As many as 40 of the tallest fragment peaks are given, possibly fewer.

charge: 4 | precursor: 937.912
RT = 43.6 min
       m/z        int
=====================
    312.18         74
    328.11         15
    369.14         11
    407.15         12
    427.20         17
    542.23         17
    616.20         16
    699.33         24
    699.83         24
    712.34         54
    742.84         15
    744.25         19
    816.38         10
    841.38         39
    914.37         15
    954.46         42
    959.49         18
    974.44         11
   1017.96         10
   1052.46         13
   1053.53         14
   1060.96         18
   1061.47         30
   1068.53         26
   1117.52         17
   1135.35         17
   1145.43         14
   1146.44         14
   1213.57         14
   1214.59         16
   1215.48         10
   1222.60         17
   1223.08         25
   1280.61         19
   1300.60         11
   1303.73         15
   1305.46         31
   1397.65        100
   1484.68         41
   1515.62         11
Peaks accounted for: 312.18 -> y2 +HR; 427.20 -> y3 +D; 542.23 -> y4 +D; 712.34 -> y6 +GL; 841.38 -> y7 +E; 954.46 -> y8 +L; 1053.53 -> y9 +V; 1213.57 -> y10 +C(+57.02); 1300.60 -> y11 +S; 1397.65 -> y12 +P; 699.33 -> y12^2; 1484.68 -> y13 +S; 742.84 -> y13^2; 816.38 -> y14^2 +F; 1060.96 -> y19^2; 1117.52 -> y20^2 +I; 914.37 -> b8; 1145.43 -> b10 +C(+57.02)A; 1305.46 -> b11 +C(+57.02); 1515.62 -> b13 +PL; 1052.46 -> y19-17^2; 328.11 -> PDD internal; 616.20 -> PDDC(+57.02)Q internal; 699.83 -> y12^2 iso1; 1061.47 -> y19^2 iso1; 1146.44 -> b10 iso1
Top hit: GLPDDC(+57.02)QQC(+57.02)AC(+57.02)PLISSSNNFSPSC(+57.02)VLEGLDDHR
Match confidence: 0.99
Modified residues: carbamidomethylation on C6, carbamidomethylation on C9, carbamidomethylation on C11 and carbamidomethylation on C24 | Calculated monoisotopic mass: 3747.6022 Da | Share of listed intensity explained: 75% | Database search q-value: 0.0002

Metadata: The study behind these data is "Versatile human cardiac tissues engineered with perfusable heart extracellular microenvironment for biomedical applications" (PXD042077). The sample was obtained from Sus scrofa domesticus. Recorded for this sample: material: decellularized heart extracellular matrix hydrogel. The protease here was trypsin. MS2 spectra: HCD, acquired on Q Exactive HF.